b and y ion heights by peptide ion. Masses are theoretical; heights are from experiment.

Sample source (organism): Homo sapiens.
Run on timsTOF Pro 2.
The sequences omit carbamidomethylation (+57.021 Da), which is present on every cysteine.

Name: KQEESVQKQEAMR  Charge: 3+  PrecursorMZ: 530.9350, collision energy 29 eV
377.197|24% y3
381.700|51% y6²⁺
386.203|9% b3
479.254|58% b8²⁺
495.263|53% y8²⁺
506.239|33% y4
538.779|46% y9²⁺
602.278|9% b5
603.301|41% y10²⁺
634.298|100% y5
643.323|10% b11²⁺
667.822|49% y11²⁺
701.346|57% b6
708.843|10% b12²⁺
731.851|23% y12²⁺
762.393|69% y6
829.405|55% b7
890.451|22% y7
989.520|61% y8
1076.552|10% y9

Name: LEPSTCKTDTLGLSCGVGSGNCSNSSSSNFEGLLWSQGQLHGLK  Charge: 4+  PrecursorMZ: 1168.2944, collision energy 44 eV
243.134|51% b2
484.270|100% y9²⁺
567.361|17% y5
577.309|14% y10²⁺
633.851|35% y11²⁺
752.372|32% b14²⁺
752.441|14% y7
856.960|51% y15²⁺
860.898|55% b16²⁺
880.500|14% y8
910.432|49% b17²⁺
982.459|14% b19²⁺
1010.969|76% b20²⁺
1067.991|15% b21²⁺
1088.045|18% y20²⁺
1133.514|59% b10
1153.611|34% y10
1248.544|14% b24²⁺
1303.620|17% b12
1325.619|38% y24²⁺
1354.130|76% y25²⁺
1397.646|46% y26²⁺
1416.704|15% b13
1422.608|30% b28²⁺
1426.157|49% y27²⁺
1504.202|15% y29²⁺
1627.733|62% y31²⁺
1663.767|31% b15

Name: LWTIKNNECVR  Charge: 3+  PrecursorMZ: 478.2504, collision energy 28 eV
300.171|61% b2
434.218|30% y3
460.224|72% y7²⁺
500.267|41% b8²⁺
516.766|58% y8²⁺
563.261|86% y4
567.290|51% y9²⁺
677.304|59% y5
791.346|58% y6
919.441|100% y7
1133.573|49% y9

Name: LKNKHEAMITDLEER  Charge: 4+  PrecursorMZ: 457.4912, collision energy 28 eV
242.186|23% b2
304.162|49% y2
375.716|100% b6²⁺
411.235|40% b7²⁺
433.204|45% y3
476.755|41% b8²⁺
533.297|11% b9²⁺
546.288|26% y4
621.383|23% b5
641.335|75% b11²⁺
661.315|9% y5
697.877|24% b12²⁺
762.363|22% y6
821.463|25% b7

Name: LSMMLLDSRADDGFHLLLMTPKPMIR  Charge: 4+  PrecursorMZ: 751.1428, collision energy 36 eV
332.164|69% b3
516.296|41% y4
741.444|82% y6
804.399|29% b7
827.470|100% y14²⁺
842.492|73% y7
845.390|45% b15²⁺
1086.616|29% y9
1199.700|86% y10
1405.645|53% b13

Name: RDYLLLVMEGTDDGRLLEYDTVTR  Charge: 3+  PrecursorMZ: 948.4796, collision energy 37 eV
476.283|73% y4
661.857|78% y11²⁺
719.370|100% y12²⁺
754.373|42% y6
873.519|35% b7
883.416|53% y7
996.500|17% y8
1184.578|38% b20²⁺
1521.725|40% b13

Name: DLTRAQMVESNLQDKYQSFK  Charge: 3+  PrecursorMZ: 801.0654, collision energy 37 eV
229.118|55% b2
522.261|11% y8²⁺
566.277|11% b10²⁺
578.803|49% y9²⁺
800.430|100% y6
801.383|45% b14²⁺
816.403|13% b7
915.457|62% y7
1036.515|27% y17²⁺
1043.516|56% y8
1044.514|28% b9
1054.507|25% b18²⁺
1087.039|23% y18²⁺
1128.042|62% b19²⁺
1131.546|13% b10
1156.600|27% y9
1270.643|11% y10
1357.675|12% y11
1358.673|24% b12